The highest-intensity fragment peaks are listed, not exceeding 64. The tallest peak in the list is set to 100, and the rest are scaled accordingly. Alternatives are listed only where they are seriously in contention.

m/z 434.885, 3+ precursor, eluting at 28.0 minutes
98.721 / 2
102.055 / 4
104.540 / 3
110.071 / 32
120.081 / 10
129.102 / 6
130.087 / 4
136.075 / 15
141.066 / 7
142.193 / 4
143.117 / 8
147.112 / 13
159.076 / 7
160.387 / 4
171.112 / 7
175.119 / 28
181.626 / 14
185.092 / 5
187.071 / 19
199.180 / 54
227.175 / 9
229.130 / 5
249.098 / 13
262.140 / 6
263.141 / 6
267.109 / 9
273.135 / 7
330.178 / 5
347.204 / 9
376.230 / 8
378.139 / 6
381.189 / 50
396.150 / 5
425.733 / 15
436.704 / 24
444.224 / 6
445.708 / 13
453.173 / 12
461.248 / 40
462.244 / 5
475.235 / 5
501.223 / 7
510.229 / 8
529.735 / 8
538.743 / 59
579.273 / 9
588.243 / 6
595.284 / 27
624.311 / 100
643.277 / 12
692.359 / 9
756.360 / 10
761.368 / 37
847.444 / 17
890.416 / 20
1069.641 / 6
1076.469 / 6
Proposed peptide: ILGEEHYNTAR (0.99)
PTMs: none | Neutral mass: 1301.633 Da | Specificity: one end was not made by the enzyme | Order taken from the database: T9-A10
Peak identities: 175.119 is y1 | 347.204 is y3 | 461.248 is y4 | 624.311 is y5 | 761.368 is y6 | 381.189 is y6 2+ | 890.416 is y7 | 445.708 is y7 2+ | 510.229 is y8 2+ | 1076.469 is y9 | 538.743 is y9 2+ | 595.284 is y10 2+ | 227.175 is b2 | 229.130 is y2-NH3 | 330.178 is y3-NH3 | 444.224 is y4-NH3 | 436.704 is y7-H2O 2+ | 501.223 is y8-H2O 2+ | 529.735 is y9-H2O 2+ | 199.180 is a2 | 143.117 is internal LG-CO | 159.076 is internal GE-CO | 171.112 is internal LG | 187.071 is internal GE | 249.098 is internal EH-H2O | 267.109 is internal EH | 378.139 is internal EEH-H2O | 396.150 is internal EEH | 453.173 is internal GEEH | 102.055 is Imm-E | 110.071 is Imm-H | 136.075 is Imm-Y

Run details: The biological material was derived from Arabidopsis thaliana. Cleavage enzyme: trypsin. Instrument: Orbitrap Fusion, HCD.